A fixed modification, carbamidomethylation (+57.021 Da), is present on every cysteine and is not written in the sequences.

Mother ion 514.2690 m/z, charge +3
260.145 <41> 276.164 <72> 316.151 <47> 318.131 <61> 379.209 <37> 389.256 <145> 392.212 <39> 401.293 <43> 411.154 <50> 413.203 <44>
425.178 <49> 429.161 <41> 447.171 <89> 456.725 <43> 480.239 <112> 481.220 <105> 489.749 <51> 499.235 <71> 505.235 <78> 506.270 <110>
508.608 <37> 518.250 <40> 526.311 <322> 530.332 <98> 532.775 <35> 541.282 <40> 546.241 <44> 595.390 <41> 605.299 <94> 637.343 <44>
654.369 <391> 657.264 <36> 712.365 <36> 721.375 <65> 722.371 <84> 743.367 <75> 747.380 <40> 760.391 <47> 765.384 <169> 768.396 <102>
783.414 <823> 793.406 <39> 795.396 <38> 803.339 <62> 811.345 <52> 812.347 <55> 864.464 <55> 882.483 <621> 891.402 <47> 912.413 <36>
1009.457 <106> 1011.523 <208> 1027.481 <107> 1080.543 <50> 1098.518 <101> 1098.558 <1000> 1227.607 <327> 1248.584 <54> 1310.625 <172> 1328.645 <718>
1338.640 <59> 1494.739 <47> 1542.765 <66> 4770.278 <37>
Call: VLTESEVEQHLTR - 99%
Chemical formula: C65H109N19O24; Theoretical neutral mass: 1539.7893 Da; Precursor error: -2.7 ppm; Share of listed intensity explained: 69%; Backbone bonds with an ion: 11 of 12; Neutral mass: 1539.785 Da
Matched peaks: y2 at 276.164; internal SEV at 316.151; internal TES at 318.131; internal QHL at 379.209; y3 at 389.256; y6^2 at 392.212; internal TESE at 447.171; y8^2 at 506.270; y4 at 526.311; y10-H2O^2 at 605.299; y5-NH3 at 637.343; y5 at 654.369; y12-H2O^2 at 712.365; y12^2 at 721.375; y6 at 783.414; y7-H2O at 864.464; y7 at 882.483; y8 at 1011.523; y9-H2O at 1080.543; y9 at 1098.558; y10 at 1227.607; y11-H2O at 1310.625; y11 at 1328.645

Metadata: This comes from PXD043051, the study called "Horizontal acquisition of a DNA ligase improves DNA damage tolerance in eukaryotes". The sample was sourced from Adineta vaga. Sample conditions: material: whole animal soluble protein extract. Digestion was done with trypsin. Spectrometer: timsTOF Pro.